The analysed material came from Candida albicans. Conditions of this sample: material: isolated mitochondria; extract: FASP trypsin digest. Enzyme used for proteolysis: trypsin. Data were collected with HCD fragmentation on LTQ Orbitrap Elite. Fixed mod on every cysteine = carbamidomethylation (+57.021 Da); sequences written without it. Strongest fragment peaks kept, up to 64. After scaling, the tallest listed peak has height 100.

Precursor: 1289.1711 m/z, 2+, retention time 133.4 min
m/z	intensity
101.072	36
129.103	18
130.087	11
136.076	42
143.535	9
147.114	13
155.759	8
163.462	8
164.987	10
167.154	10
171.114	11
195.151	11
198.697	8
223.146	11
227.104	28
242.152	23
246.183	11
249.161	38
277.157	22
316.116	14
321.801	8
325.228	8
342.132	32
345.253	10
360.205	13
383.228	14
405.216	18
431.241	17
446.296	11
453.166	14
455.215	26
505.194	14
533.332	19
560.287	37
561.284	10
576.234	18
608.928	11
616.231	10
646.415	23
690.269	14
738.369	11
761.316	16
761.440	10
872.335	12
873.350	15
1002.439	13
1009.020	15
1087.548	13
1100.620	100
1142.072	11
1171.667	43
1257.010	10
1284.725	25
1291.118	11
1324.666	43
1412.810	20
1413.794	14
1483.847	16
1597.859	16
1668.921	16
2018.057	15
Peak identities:
imm(Q)	101.072
y(1)-H2O	129.103
y(1)-NH3	130.087
imm(Y)	136.076
y(1)	147.114
int PE	227.104
int QL	242.152
y(2)	246.183
a(2)	249.161
b(2)	277.157
int PED	342.132
y(3)	345.253
y(4)	446.296
int PELD	455.215
int PEDY	505.194
y(5)	533.332
int PEDYA	576.234
y(6)	646.415
y(7)	761.440
y(10)	1100.620
y(11)	1171.667
y(12)	1284.725
y(13)	1412.810
y(14)	1483.847
y(15)	1597.859
y(16)	1668.921
Best match: YIKPEDYANAQLAPELDLSTVVK (confidence 0.90)
Precursor mass error: -3.8 ppm
Explained intensity: 58%
Backbone bonds with an ion: 15 of 22
Protein's organism: Candida albicans
Measured neutral mass: 2576.328 Da
Residues whose order the peaks leave open: Y1-I2, K3-Y7, P14-L16